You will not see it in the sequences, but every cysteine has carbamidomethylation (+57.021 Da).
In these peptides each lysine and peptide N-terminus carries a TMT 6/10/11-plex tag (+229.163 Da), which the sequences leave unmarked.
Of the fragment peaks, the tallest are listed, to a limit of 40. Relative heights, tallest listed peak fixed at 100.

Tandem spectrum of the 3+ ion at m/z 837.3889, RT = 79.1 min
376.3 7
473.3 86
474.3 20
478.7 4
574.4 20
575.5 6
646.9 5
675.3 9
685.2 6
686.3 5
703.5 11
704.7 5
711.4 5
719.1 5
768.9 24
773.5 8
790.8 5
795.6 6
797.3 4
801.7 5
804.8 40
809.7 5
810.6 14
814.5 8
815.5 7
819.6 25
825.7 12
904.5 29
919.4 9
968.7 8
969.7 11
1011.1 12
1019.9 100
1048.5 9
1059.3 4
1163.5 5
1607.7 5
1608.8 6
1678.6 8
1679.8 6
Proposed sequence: QM[+15.9949]GLDEEDEEDAAEETPK (prob. 99%)
Mods: oxidation on M2; Elemental formula: C97[13C]8H166N22[15N]2O44S; Theoretical neutral mass: 2509.1420 Da; Error: +1.2 ppm; Explained intensity: 69%; Bonds covered: 13 of 17; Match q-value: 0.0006; Residues the ladder does not order: Q1-L4, D5-E6
Peak assignments: {"1019.9": "b16^2", "473.3": "y2", "904.5": "b14^2", "768.9": "b11^2", "474.3": "y2 iso1", "574.4": "y3", "703.5": "y4", "1048.5": "b7", "675.3": "b4", "919.4": "b6", "968.7": "b15^2", "1678.6": "b13", "773.5": "b5-NH3", "814.5": "y5-H2O", "376.3": "y1", "1679.8": "b13 iso1", "1608.8": "b12 iso1", "575.5": "y3 iso1", "1607.7": "b12", "711.4": "b10^2", "1163.5": "b8", "646.9": "b9^2"}

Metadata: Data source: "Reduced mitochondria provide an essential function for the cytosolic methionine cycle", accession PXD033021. Sample species: Paratrimastix pyriformis. Experimental condition: material: cells; tmt channels: differential centrifugation subcellular fractions (LOPIT). Protease used: trypsin. The spectra come from Orbitrap Fusion, and fragmentation was by CID. Fragments were measured at unit resolution, so match them within 0.5 m/z.